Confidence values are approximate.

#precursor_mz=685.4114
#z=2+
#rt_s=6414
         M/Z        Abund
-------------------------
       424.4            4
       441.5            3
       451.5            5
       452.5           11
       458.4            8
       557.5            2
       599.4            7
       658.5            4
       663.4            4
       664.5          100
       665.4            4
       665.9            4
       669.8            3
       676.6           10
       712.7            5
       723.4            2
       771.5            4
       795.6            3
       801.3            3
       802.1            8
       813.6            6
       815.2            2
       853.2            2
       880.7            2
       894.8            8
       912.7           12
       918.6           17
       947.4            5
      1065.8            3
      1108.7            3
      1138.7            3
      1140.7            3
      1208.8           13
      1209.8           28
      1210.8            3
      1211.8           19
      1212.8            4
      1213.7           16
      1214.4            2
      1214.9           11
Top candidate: [TMTpro]-FFLTVPVSR
Estimated probability: 99%
PTMs: a TMTpro tag on the N-terminus
Chemical formula: C60[13C]7H105N13[15N]2O15
Theoretical neutral mass: 1368.8090 Da
Precursor mass error: -0.6 ppm
Share of listed intensity explained: 30%
Bonds covered: 6 of 8
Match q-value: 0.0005
Observed mass: 1368.808 Da
Residues the ladder does not order: P6-V7, S8-R9
Assignments:
y(8)	918.6
b(5)	912.7
b(1)	452.5
parent-H2O^2	676.6
b(5)-H2O	894.8
y(4)	458.4
b(2)	599.4
b(4)	813.6
b(3)	712.7
a(1)	424.4
y(6)	658.5
y(7)	771.5
b(4)-H2O	795.6
y(4)-NH3	441.5
b(7)	1108.7
y(5)	557.5

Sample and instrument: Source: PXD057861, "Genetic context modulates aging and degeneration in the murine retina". Sample origin: Mus musculus. Protease used: trypsin. Fragmentation: CID; instrument: Orbitrap Eclipse. MS2 resolution: low (0.5 m/z tolerance).